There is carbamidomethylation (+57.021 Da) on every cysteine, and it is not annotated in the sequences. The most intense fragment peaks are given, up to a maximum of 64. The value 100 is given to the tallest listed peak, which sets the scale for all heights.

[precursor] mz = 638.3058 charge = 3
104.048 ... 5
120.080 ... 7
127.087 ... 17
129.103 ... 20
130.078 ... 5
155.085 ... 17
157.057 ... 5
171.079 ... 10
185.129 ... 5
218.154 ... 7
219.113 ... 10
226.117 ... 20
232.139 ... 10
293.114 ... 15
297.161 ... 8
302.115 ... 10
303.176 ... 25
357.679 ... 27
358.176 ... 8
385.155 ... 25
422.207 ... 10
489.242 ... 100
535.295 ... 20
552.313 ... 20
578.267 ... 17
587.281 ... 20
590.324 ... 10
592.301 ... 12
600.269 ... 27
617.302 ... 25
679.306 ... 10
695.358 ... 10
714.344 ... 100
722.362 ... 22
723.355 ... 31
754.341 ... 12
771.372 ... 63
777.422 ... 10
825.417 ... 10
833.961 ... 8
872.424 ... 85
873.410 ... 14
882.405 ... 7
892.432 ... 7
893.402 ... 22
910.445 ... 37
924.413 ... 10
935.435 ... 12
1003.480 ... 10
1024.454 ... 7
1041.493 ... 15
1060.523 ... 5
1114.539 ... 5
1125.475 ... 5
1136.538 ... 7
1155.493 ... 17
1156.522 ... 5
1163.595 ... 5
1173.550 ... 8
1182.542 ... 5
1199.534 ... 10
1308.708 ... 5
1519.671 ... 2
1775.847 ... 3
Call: GPLGNIGMPGM[Oxidation]TGPQGEAGR
Est. probability: 0.80
Lower-ranked matches: GPLGNIGM[Oxidation]PGMTGPQGEAGR (0.05); GPIGNIGM[Oxidation]PGMTGPQGEAGR (0.05)
Peak assignments under the best match: 127.087 a2, 155.085 b2, 226.117 int PQ, 232.139 y2, 302.115 int PGM[Oxidation], 303.176 y3, 357.679 y7++, 422.207 b5-NH3, 489.242 y5, 535.295 b6-NH3, 552.313 b6, 578.267 y12-H2O++, 592.301 b7-NH3, 600.269 y6-NH3, 617.302 y6, 714.344 y7, 722.362 b8-H2O, 723.355 b8-NH3, 754.341 y8-NH3, 771.372 y8, 872.424 y9, 1024.454 b11-NH3, 1041.493 b11, 1156.522 y12-NH3, 1173.550 y12, 1182.542 b13-NH3, 1199.534 b13

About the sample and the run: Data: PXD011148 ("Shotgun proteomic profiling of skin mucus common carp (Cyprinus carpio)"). Sample from Cyprinus carpio. Peptides were generated by digestion with trypsin. Analysis was carried out on TripleTOF 5600.